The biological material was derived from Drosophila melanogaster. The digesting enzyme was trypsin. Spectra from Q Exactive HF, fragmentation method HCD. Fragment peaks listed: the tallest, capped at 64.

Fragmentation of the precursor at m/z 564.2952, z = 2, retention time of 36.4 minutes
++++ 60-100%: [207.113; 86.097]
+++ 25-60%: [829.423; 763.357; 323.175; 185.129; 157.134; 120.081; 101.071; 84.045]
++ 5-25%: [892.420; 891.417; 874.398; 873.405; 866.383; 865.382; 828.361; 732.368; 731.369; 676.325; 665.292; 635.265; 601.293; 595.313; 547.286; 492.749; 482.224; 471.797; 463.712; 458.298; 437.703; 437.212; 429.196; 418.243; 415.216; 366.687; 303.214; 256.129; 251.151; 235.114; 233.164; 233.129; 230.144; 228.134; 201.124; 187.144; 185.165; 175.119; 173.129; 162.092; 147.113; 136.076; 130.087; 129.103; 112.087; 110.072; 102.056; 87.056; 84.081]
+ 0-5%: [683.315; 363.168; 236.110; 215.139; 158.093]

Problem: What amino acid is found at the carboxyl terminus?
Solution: K = lysine.

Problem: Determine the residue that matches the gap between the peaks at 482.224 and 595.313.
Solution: The distance between the peaks is 113.089, which fits the residue mass of leucine or isoleucine (L/I), 113.084.

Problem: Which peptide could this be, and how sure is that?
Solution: ALNPHIGYDK - 99%

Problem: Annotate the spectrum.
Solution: 84.081 -> imm(K-NH3), 86.097 -> imm(L/I), 87.056 -> imm(N), 110.072 -> imm(H), 129.103 -> y1-H2O+, 130.087 -> y1-NH3+, 136.076 -> imm(Y), 147.113 -> y1+, 157.134 -> a2+, 185.129 -> b2+, 366.687 -> y6++, 415.216 -> y7++, 482.224 -> y4+, 595.313 -> y5+, 683.315 -> int. PHIGYD, 732.368 -> y6+, 829.423 -> y7+

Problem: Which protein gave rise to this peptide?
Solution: fumarate hydratase (Fum2, Q9W3X5), residues 452 to 461; the same sequence is also encoded elsewhere (other genes: 2).

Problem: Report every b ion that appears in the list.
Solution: b2.

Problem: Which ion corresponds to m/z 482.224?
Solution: m/z 482.224: y4+, the last 4 residues (GYDK), charge 1+.

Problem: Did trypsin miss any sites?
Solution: No, none.